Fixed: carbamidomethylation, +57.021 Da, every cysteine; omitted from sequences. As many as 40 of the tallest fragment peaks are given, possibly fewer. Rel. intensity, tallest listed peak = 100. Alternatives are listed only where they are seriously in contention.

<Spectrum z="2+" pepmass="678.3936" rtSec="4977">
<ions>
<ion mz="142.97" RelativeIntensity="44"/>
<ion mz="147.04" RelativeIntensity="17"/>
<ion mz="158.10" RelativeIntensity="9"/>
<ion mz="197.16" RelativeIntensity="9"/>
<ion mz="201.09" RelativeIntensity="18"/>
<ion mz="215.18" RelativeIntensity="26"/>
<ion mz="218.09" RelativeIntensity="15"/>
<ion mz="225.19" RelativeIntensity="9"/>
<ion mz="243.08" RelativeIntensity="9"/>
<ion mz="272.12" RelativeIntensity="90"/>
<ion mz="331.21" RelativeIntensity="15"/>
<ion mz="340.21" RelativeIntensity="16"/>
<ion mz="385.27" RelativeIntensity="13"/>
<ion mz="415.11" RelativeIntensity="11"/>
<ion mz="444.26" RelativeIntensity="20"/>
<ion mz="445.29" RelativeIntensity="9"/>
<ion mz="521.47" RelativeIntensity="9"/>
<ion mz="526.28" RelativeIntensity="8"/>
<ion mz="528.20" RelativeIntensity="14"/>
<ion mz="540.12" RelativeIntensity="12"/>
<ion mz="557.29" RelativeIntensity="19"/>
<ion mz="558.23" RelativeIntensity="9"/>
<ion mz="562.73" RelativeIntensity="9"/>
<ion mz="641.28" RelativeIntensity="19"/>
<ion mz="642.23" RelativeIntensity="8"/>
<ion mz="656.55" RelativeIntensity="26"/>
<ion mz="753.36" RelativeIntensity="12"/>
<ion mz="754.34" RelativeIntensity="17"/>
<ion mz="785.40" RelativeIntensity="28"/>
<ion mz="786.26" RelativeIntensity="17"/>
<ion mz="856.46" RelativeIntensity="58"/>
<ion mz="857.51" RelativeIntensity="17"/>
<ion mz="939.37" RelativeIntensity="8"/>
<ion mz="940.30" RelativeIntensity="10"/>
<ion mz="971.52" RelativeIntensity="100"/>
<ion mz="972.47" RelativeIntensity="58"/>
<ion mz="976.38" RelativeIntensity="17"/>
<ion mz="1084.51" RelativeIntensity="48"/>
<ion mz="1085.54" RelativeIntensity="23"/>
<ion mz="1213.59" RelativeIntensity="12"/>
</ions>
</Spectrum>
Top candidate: AAEIDAEVILLAK (near certain)
PTMs: none
Formula: C61H106N14O20
Mass error: +1.4 ppm
Explained intensity: 73%
Cleavages seen: 11 of 12
Protein's organism: Filifactor alocis
Observed mass: 1354.773 Da
Residues whose order the peaks leave open: none
Explained peaks:
m/z 142.97: b2
m/z 147.04: y1
m/z 201.09: y2-NH3
m/z 218.09: y2
m/z 272.12: b3
m/z 331.21: y3
m/z 385.27: b4
m/z 444.26: y4
m/z 557.29: y5
m/z 558.23: y5 M+1
m/z 656.55: y6
m/z 785.40: y7
m/z 786.26: y7 M+1
m/z 856.46: y8
m/z 857.51: y8 M+1
m/z 971.52: y9
m/z 972.47: y9 M+1
m/z 1084.51: y10
m/z 1085.54: y10 M+1
m/z 1213.59: y11

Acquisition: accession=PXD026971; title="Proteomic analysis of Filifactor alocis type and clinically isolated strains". The sample was prepared from Filifactor alocis. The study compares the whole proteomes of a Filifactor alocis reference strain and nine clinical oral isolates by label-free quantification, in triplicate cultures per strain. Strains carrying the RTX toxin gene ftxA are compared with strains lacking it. Sample conditions: material: cells; medium: fastidious anaerobe agar; time: 3 days; extract: tryptic digest (PreOmics iST). The protease used was trypsin. Acquired on Orbitrap Fusion with HCD. Fragment tolerance: 0.5 m/z.